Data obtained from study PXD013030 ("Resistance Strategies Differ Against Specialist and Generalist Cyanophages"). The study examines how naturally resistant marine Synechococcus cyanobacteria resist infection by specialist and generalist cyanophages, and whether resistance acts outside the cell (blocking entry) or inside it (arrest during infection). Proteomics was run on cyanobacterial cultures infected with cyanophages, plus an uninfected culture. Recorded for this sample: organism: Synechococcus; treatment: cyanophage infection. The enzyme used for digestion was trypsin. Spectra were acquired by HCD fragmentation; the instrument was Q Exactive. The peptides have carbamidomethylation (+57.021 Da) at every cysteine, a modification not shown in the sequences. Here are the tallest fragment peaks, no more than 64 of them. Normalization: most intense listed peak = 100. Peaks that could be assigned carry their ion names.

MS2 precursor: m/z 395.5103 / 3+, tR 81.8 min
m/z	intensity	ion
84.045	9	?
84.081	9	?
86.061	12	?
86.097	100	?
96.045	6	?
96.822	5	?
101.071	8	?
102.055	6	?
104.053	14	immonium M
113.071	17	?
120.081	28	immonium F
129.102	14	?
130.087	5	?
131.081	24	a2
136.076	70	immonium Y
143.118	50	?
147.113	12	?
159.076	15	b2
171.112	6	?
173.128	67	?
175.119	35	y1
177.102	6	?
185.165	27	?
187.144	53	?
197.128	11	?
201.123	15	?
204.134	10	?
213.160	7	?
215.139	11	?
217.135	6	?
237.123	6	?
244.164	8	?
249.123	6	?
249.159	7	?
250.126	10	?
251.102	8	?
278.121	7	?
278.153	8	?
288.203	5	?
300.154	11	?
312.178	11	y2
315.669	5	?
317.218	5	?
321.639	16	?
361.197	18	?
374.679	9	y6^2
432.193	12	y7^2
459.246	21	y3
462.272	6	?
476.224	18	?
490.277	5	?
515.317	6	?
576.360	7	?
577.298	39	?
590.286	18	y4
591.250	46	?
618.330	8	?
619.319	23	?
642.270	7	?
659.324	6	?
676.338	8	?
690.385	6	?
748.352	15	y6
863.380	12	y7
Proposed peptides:
1. GTYDGTMFHR (confidence 0.99)
Chemical formula: C51H73N15O16S
Monoisotopic mass: 1183.5080 Da
Mass error: +0.9 ppm
Cleavages seen: 7 of 9
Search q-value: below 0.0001
Stretches of unproven order: G1-T2, G5-T6